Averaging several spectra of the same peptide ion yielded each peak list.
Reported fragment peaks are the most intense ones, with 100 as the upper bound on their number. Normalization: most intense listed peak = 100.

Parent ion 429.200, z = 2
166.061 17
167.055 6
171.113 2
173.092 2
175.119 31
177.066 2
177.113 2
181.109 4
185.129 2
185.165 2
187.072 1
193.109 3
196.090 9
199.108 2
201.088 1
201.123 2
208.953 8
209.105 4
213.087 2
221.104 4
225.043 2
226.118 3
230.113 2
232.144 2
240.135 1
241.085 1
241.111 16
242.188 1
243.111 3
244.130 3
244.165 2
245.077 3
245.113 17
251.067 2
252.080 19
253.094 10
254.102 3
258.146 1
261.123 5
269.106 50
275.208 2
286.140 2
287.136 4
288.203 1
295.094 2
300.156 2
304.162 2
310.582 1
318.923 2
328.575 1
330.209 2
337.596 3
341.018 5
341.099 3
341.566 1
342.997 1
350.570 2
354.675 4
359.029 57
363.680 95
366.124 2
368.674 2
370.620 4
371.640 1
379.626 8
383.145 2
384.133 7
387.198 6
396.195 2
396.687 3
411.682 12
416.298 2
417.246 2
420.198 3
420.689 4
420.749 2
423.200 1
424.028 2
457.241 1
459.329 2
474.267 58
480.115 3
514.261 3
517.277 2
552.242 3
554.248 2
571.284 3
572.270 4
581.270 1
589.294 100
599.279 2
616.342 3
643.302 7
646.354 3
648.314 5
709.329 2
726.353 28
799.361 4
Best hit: MHDGLER
Certainty: 70%
Next best: MHDGIER (confidence 30%)
Ion assignments for the first candidate: y(1)+ (175.119); y(2)+ (304.162); y(3)+ (417.246); y(4)+ (474.267); y(5)+ (589.294); y(6)+ (726.353); y(6)++ (363.680); b(2)+ (269.106); b(3)+ (384.133); y(2)-NH3+ (287.136); y(4)-NH3+ (457.241); y(5)-H2O+ (571.284); y(5)-NH3+ (572.270); y(6)-NH3+ (709.329); y(6)-H2O++ (354.675); b(3)-H2O+ (366.124); a(2)+ (241.111); prec-H2O++ (420.198); prec-NH3++ (420.689); int(GL) (171.113); int(HD) (253.094); int(DGL) (286.140); int(GLE) (300.156); int(HDGL) (423.200)

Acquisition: Organism(s): Escherichia coli. The method of fragmentation was HCD.